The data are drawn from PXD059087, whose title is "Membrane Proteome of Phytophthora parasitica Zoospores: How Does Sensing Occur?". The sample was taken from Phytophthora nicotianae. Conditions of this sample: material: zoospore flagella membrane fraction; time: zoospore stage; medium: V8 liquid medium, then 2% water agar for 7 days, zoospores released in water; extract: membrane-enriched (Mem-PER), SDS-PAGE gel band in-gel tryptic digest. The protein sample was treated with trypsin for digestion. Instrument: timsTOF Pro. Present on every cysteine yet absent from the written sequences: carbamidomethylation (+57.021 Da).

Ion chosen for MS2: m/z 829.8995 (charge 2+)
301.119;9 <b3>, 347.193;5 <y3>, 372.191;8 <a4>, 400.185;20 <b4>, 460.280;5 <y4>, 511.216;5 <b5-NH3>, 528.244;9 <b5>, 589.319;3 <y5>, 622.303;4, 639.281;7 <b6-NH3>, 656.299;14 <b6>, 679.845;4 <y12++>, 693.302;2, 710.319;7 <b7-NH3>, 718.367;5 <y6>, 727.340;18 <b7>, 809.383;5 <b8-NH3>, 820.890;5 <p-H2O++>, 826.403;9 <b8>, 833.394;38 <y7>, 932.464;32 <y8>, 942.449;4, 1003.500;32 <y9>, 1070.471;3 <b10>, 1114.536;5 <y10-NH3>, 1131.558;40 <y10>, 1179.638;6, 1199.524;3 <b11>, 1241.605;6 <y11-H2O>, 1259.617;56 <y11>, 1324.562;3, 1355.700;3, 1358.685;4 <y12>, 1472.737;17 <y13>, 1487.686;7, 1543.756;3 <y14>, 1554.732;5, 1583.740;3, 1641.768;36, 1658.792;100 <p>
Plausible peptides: {"DANVQQAVDEELEAK": "99%"}
Error: +3.0 ppm | Explained intensity: 87% | Backbone bonds with an ion: 12 of 14 | Source protein: Ras GTPase-activating protein rng2 (AM587_10012495, A0A0W8CJJ8) | Residues: 470-484 | Organism: Phytophthora nicotianae | Observed mass: 1657.784 Da | Cleavage: one end was not made by the enzyme